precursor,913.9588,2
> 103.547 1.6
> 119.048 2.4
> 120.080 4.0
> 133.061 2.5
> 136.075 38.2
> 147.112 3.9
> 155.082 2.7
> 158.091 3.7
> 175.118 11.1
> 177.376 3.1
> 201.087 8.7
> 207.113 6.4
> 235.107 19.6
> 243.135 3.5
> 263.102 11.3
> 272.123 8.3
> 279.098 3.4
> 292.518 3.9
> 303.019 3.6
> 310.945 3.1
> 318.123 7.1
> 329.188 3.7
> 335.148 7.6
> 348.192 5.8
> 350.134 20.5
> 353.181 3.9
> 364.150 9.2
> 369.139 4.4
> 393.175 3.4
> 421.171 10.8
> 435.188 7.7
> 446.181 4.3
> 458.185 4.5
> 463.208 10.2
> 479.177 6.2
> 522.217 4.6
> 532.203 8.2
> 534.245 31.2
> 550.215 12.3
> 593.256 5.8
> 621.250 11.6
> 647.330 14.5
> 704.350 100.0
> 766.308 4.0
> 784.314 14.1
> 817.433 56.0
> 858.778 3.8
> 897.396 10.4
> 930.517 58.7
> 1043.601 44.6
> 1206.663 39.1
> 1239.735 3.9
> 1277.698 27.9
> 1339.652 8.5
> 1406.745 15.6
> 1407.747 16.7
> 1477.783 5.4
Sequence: ADYAEAYLILGIAQC(cam)R
Estimated confidence: high, 98%
Next best: none in contention
Formula: C81H127N21O25S | Matched intensity: 90% | Cleavages seen: 13 of 15 | Observed mass: 1825.903 Da | Stretches of unproven order: A1-Y3
Annotated peaks:
mz,ion
136.08,imm(Y)
158.09,y1-17
175.12,y1
201.09,int. AE
207.11,int. YA-28
235.11,int. YA
272.12,int. AEA
279.10,int. DY
318.12,y2-17
335.15,y2
348.19,int. AYL
350.13,b3
364.15,int. YAE
393.18,a4
421.17,b4
435.19,int. YAEA
446.18,y3-17
463.21,y3
479.18,int. DYAE
522.22,a5
532.20,b5-18
534.25,y4
550.22,b5
593.26,a6
621.25,b6
647.33,y5
704.35,y6
766.31,b7-18
784.31,b7
817.43,y7
897.40,b8
930.52,y8
1043.60,y9
1206.66,y10
1277.70,y11
1406.75,y12
1407.75,y12 iso1
1477.78,y13

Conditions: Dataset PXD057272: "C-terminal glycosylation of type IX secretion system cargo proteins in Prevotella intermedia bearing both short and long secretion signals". Taxon: Prevotella intermedia ATCC 25611 = DSM 20706. Experimental condition: strain: ATCC 25611; medium: brain-heart infusion and tryptic soy broth with hemin, vitamin K and cysteine; time: 24 h growth. The protein sample was treated with trypsin for digestion. MS used: Orbitrap Fusion Lumos.